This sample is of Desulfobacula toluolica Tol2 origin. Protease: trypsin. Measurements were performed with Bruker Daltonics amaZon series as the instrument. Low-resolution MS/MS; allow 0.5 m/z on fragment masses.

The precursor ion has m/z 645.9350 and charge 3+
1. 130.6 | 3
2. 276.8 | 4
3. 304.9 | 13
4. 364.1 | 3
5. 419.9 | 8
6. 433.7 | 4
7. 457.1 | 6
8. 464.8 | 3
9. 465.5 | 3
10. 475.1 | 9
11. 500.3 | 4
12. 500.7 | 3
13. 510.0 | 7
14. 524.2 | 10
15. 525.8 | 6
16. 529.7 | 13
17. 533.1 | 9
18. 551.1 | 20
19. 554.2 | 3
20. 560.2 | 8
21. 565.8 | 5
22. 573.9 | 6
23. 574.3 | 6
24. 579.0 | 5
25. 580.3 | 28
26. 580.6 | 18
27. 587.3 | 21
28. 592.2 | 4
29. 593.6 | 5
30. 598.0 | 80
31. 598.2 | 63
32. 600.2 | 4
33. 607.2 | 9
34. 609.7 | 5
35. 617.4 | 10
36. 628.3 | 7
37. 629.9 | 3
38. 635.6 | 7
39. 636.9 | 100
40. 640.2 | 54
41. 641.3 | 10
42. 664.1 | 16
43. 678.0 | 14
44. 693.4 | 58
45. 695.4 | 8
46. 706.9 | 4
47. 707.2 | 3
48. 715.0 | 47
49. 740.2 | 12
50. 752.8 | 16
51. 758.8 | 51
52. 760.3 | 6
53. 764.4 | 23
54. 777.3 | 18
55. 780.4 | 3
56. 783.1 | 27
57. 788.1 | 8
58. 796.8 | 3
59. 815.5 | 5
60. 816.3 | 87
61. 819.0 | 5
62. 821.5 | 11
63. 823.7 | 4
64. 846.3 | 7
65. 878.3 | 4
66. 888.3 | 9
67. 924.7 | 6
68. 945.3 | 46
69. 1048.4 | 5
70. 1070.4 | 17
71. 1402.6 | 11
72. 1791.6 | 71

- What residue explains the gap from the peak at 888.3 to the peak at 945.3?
  A difference of 57.0 is observed; it matches glycine (G), residue mass 57.0.

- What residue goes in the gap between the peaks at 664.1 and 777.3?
  The two peaks differ by 113.2; this matches leucine or isoleucine (L/I), residue mass 113.1.

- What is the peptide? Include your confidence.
  1. SGC[Carbamidomethyl]DMIITLGGGSAHDC[Carbamidomethyl]GK 99%

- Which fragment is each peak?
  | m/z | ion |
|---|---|
| 636.9 | y13²⁺ |
| 816.3 | y16²⁺ |
| 598.0 | y17³⁺ |
| 1791.6 | y17 |
| 693.4 | y14²⁺ |
| 640.2 | p-H2O³⁺ |
| 758.8 | y15²⁺ |
| 945.3 | y10 |
| 580.3 | y12²⁺ |
| 551.1 | b5 |
| 777.3 | b7 |
| 664.1 | b6 |
| 529.7 | y11²⁺ |
| 304.9 | b3 |
| 533.1 | b5-H2O |
| 888.3 | y9 |
| 419.9 | b4 |
| 924.7 | y18²⁺ |
| 1048.4 | b10 |
| 878.3 | b8 |
| 364.1 | y3 |

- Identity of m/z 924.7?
  The ion y18²⁺ accounts for m/z 924.7: the last 18 residues (GCDMIITLGGGSAHDCGK), charge 2+.

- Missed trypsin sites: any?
  There are none.

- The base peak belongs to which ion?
  That peak, m/z 636.9, is y13²⁺: the last 13 residues (ITLGGGSAHDCGK), charge 2+.